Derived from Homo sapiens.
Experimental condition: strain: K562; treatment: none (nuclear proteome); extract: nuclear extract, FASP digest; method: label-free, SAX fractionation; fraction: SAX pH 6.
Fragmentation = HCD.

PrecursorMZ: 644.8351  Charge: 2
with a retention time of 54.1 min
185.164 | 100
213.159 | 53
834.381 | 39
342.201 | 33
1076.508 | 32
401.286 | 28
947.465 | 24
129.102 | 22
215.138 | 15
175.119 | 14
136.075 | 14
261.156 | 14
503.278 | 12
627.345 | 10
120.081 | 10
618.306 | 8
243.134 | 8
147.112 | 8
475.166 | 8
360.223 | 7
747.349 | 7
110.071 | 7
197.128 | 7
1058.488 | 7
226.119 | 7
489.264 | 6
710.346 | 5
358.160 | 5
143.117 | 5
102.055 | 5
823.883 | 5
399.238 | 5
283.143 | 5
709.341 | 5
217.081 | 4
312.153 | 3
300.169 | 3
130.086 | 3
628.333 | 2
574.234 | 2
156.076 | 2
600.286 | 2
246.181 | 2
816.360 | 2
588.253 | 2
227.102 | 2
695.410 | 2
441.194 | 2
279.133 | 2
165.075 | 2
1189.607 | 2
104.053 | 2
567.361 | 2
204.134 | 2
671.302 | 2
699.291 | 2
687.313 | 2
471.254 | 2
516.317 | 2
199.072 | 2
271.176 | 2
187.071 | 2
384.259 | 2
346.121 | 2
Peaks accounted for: 147.112 = y1; 261.156 = y2; 360.223 = y3; 489.264 = y4; 618.306 = y5; 747.349 = y6; 834.381 = y7; 947.465 = y8; 1076.508 = y9; 213.159 = b2; 342.201 = b3; 129.102 = y1-H2O; 130.086 = y1-NH3; 471.254 = y4-H2O; 1058.488 = y9-H2O; 185.164 = a2; 199.072 = internal-SE-H2O; 215.138 = internal-IE-CO; 217.081 = internal-SE; 243.134 = internal-IE; 346.121 = internal-SEE; 358.160 = internal-EEV; 475.166 = internal-SEEE; 102.055 = E immonium
First choice: VIEISEEEVNK [very high, 99%]
Molecular formula: C55H93N13O22
Calculated monoisotopic mass: 1287.6558 Da
Precursor error: -0.1 ppm
Intensity explained: 68%
Backbone bonds with an ion: 9 of 10
Source protein: Structural maintenance of chromosomes protein 4 (SMC4, Q9NTJ3)
Position in protein: 768-778
Precursor neutral mass: 1287.656 Da